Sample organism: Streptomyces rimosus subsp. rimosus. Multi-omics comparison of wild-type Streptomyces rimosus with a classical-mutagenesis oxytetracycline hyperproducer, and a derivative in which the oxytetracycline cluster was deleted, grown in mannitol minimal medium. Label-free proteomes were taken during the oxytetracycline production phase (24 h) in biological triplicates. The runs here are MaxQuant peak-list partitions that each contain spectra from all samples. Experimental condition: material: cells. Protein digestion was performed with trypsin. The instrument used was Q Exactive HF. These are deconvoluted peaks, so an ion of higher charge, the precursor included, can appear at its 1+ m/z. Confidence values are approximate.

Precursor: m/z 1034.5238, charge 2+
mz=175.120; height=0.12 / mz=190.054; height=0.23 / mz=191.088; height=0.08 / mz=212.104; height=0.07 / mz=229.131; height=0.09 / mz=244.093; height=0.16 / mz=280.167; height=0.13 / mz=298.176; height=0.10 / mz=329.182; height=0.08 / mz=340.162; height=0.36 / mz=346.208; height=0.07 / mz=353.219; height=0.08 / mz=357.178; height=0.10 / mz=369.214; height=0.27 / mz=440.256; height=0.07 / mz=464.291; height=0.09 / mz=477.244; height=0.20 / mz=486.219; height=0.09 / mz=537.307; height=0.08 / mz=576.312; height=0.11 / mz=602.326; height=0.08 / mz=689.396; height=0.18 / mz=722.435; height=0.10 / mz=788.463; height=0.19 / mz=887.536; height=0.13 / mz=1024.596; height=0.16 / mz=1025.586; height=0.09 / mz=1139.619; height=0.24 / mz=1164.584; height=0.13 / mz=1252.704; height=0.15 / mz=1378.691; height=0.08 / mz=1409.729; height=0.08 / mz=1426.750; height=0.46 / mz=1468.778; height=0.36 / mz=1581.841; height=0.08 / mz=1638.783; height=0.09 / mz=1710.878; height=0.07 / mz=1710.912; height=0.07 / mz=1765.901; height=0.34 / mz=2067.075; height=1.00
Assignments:
mz,ion
346.208,y(3)+
602.326,y(5)+
1426.750,y(12)+
1765.901,y(16)+
190.054,b(1)+
329.182,y(3)-NH3+
1409.729,y(12)-NH3+
212.104,int(PGG)
340.162,int(QPN)
Candidate: (+42.01)-M(+15.99)IPGGQPNMQQLLQQAQK
How sure: fairly high
Also possible: none found
Chemical formula: C87H146N26O28S2
Calculated mass: 2067.0241 Da
Explained intensity: 27%
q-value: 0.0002
Precursor neutral mass: 2067.033 Da